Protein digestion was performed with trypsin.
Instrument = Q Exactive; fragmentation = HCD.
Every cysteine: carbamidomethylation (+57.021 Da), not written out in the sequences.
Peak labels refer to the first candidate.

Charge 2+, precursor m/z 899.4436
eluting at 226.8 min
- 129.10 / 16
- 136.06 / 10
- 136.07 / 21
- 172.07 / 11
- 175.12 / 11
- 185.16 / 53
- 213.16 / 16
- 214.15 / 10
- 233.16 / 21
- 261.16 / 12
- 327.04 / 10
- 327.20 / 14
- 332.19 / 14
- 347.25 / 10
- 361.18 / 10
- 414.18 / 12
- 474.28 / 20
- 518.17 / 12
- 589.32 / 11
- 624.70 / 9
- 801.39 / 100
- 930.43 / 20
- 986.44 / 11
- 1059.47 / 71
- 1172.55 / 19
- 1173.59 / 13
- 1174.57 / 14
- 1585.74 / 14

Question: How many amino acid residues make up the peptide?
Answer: A total of 15 residues.

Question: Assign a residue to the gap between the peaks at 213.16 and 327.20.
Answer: The interval measures 114.04 and matches asparagine (N), residue mass 114.04.

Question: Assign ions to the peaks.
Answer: y1 175.12; y3 474.28; y4 589.32; y6 801.39; y7 930.43; y8 1059.47; y9 1172.55; y13 1585.74; b2 213.16; b3 327.20; a2 185.16; NG internal 172.07; NGNQ internal 414.18

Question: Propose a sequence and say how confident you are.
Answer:
  IVNGNQIEEPDDWLR | 99%

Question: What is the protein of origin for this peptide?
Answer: Alpha-1,4 glucan phosphorylase (TRIADDRAFT_30133, B3S6D1, Trichoplax adhaerens), residues 182 to 196.

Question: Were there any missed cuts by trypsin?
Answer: The peptide contains none.

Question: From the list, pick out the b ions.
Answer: b2 and b3.

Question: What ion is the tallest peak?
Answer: At m/z 801.39 the ion is y6, which denotes the last 6 residues (PDDWLR), charge 1+.